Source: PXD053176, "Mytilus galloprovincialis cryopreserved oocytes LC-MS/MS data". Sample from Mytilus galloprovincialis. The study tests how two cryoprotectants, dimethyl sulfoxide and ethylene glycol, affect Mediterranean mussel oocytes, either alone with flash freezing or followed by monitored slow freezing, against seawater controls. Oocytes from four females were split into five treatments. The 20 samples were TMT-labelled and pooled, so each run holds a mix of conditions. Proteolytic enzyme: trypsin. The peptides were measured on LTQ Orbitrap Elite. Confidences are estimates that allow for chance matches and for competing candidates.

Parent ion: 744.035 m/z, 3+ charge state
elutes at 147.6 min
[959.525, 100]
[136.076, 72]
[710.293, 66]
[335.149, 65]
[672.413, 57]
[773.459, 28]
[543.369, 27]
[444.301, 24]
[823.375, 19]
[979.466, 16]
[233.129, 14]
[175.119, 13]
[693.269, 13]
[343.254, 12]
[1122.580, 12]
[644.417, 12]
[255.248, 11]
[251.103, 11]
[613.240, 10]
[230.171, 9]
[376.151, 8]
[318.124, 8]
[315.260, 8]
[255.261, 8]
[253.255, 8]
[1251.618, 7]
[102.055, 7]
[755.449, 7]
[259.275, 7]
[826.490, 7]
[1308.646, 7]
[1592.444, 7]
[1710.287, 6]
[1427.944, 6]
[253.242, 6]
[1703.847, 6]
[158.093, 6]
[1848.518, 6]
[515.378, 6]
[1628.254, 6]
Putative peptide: none found